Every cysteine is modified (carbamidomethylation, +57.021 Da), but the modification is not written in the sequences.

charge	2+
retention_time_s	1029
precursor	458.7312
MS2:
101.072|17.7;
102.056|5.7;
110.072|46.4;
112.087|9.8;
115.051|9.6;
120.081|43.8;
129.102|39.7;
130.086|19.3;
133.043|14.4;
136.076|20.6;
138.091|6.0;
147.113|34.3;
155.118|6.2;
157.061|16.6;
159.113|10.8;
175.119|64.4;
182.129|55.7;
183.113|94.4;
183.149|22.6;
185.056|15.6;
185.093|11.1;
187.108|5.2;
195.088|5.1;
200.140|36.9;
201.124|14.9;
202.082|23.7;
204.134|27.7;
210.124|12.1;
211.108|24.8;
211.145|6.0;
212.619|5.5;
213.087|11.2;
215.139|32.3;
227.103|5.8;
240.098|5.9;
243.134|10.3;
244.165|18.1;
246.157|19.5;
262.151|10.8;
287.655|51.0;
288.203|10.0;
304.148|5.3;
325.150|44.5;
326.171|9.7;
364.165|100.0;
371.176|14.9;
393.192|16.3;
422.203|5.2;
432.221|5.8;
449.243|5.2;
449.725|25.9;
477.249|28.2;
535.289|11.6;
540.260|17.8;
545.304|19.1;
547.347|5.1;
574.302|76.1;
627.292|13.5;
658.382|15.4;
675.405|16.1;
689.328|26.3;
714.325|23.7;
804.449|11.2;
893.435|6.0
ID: QVDPICGK
Match confidence: firm
PTMs: only the fixed ones
Elemental formula: C38H65N11O13S
Monoisotopic mass: 915.4484 Da
Mass error: -0.6 ppm
Intensity explained: 45%
Bonds covered: 6 of 7
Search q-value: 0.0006
From protein: Fibrillin-1 (FBN1, P35555)
Position in protein: 891-898
Organism: Homo sapiens
Cleavage: one end was not made by the enzyme
Residues the ladder does not order: Q1-V2
Fragment annotation: y(1) 147.113, y(2) 204.134, y(3) 364.165, y(4) 477.249, y(5) 574.302, y(5)(2+) 287.655, y(6) 689.328, y(1)-H2O 129.102, y(1)-NH3 130.086, y(2)-NH3 187.108, b(2)-H2O 210.124, b(2)-NH3 211.108, b(3)-H2O 325.150, b(4)-H2O 422.203, b(5)-H2O 535.289, a(1) 101.072, a(2) 200.140, precursor-H2O(2+) 449.725, int(DPI) 326.171, int(PIC) 371.176, imm(C(cam)) 133.043

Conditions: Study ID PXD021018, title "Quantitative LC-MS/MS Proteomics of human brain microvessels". Sample: Homo sapiens. Sample details: material: brain microvessels; extract: tryptic peptides (FASP). Protein cleavage by trypsin. Instrument: Q Exactive HF; fragmentation: HCD.